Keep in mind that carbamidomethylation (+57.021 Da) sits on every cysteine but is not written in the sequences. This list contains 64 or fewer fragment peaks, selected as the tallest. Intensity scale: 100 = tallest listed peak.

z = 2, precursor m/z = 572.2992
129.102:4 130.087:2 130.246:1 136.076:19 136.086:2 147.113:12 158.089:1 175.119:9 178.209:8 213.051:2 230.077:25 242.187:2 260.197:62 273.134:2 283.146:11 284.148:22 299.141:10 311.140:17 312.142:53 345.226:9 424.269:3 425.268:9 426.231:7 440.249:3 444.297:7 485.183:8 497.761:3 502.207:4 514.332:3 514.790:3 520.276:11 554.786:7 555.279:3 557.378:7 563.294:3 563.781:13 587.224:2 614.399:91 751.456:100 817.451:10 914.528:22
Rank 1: DNYHGLVGIR (prob. 99%)
Calculated mass: 1142.5833 Da; Precursor error: +0.5 ppm; Intensity explained: 53%; Bond coverage: 8 of 9; From protein: Protein disulfide-isomerase (LOC113501793, A0A7E5WEJ6); Residues: 233-242; Observed mass: 1142.584 Da; Residues the ladder does not order: G8-I9
Explained peaks: imm Y = 136.076 | y1-NH3 = 158.089 | y1 = 175.119 | b2-NH3 = 213.051 | b2 = 230.077 | y3 = 345.226 | y4 = 444.297 | y9++ = 514.790 | y5 = 557.378 | prec-H2O++ = 563.294 | prec-NH3++ = 563.781 | b5 = 587.224 | y6 = 614.399 | y7 = 751.456 | y8 = 914.528

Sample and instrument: The study's record names Spodoptera frugiperda and Trichoplusia ni. Sample details: strain: High Five; material: cells; extract: tryptic peptides, high pH reversed-phase prefractionated; method: MaxQuant Andromeda peak list, HCD FTMS. The digesting enzyme was trypsin. Fragment m/z values are singly charged equivalents where a charge could be assigned, and as recorded otherwise.